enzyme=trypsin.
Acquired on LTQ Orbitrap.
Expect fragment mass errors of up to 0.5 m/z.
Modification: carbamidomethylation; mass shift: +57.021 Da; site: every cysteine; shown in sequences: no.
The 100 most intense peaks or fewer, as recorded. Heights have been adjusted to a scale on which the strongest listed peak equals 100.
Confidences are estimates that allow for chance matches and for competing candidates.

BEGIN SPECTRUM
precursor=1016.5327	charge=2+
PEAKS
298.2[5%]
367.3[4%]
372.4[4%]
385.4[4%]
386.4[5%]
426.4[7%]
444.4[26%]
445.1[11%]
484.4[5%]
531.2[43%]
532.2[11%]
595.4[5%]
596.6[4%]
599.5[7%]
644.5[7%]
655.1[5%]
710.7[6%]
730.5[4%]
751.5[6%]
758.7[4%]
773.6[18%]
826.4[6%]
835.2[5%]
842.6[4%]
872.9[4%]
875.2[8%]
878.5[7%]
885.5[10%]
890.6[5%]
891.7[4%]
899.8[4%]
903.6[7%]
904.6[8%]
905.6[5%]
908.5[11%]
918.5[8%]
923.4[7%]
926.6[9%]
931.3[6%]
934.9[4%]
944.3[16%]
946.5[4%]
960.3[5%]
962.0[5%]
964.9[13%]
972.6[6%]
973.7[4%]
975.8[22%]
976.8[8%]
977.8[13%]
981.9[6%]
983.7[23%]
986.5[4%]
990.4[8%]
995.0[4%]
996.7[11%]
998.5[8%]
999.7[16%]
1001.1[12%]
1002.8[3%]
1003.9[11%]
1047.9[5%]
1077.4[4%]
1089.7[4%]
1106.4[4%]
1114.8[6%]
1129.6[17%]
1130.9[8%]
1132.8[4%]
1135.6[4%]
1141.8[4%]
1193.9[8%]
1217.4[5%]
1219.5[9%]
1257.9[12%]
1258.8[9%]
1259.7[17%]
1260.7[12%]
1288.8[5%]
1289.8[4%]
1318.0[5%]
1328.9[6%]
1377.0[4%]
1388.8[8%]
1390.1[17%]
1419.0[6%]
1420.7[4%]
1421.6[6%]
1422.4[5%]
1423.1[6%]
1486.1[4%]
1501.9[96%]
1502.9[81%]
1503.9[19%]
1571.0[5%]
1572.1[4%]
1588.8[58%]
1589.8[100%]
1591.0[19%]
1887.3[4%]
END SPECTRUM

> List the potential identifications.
{"VIAQTVYGAKDIELSPEAQ": 0.99}

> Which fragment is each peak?
1501.9	b14
1502.9	b14 isotope
1588.8	b15
531.2	y5
444.4	y4
983.7	y9-H2O
773.6	y7
1259.7	b12
1129.6	y10
1260.7	b12 isotope
1257.9	y12
532.2	y5 isotope
885.5	b9-H2O
1258.8	y12 isotope
1388.8	b13
875.2	y16++
644.5	y6
426.4	y4-H2O
903.6	b9
595.4	b6-NH3
1571.0	b15-H2O
1572.1	b15-H2O isotope
1420.7	y13

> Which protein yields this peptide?
Monofunctional C1-tetrahydrofolate synthase, mitochondrial (Mthfd1l, Q3V3R1), residues 870 to 888.

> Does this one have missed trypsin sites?
1; cleavage was missed after K10.

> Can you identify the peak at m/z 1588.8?
m/z 1588.8 is b15: the first 15 residues (VIAQTVYGAKDIELS), charge 1+.

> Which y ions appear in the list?
y4, y5, y6, y7, y10, y12, y13 and y16.